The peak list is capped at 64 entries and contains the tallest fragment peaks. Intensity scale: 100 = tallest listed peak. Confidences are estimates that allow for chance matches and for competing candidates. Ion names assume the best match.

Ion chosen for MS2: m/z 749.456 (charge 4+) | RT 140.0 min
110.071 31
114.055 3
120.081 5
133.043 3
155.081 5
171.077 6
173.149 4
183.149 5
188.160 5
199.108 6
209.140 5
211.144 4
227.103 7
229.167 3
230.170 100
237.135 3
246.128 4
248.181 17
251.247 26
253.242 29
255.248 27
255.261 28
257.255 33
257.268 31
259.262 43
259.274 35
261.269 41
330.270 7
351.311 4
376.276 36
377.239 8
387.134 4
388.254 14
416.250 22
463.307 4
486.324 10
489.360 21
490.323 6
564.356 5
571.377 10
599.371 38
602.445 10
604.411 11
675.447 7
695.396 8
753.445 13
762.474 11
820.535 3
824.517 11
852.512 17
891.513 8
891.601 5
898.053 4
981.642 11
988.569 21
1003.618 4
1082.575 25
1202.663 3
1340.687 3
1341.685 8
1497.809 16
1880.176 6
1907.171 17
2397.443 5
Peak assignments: y1 +K[+229.1629] (376.276); y2 +I (489.360); y3 +L (602.445); y4 +C[+57.0215] (762.474); y5 +E (891.513); y6 +P (988.569); y14 (1907.171); y15 2+ +V (1003.618); b1 +[+42.0106]-A (114.055); b2 +G (171.077); b4 +AK[+229.1629] (599.371); b6 +PG (753.445); b7 +V (852.512); b15 2+ (898.053); a4 (571.377); a7 (824.517); internal-PEC[+57.0215] (387.134); internal-GAK[+229.1629] (486.324); imm H (110.071); imm C(cam) (133.043); intact tag (230.170)
Matches:
1. [+42.0106]-AGAK[+229.1629]PGVHVVQLRPIIVPEC[+57.0215]LIK[+229.1629] (0.99)
Mods: acetylation on the N-terminus, a TMT 6/10/11-plex tag on K4, carbamidomethylation on C20 and a TMT 6/10/11-plex tag on K23
Chemical formula: C132[13C]8H238N34[15N]2O33S
Matched intensity: 41%
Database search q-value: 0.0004
From protein: PLC-beta PH domain-containing protein (MGAL_10B077526, A0A8B6DU27)
Location: 2-24
Measured neutral mass: 2993.795 Da
Stretches of unproven order: A3-K4, P5-G6, V10-I15, I16-V17

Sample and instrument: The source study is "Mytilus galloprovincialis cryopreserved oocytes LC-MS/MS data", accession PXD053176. The sample under study is from Mytilus galloprovincialis. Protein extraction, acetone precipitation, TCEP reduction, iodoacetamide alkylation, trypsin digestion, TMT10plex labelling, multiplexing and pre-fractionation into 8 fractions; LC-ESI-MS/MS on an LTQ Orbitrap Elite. Experimental condition: material: oocytes; multiplexed conditions: seawater control, DMSO 1.5 M, ethylene glycol 1.5 M, each cryoprotectant with flash freezing or monitored slow freezing; fraction: 8. The proteins had been digested by trypsin. Instrument of acquisition: LTQ Orbitrap Elite.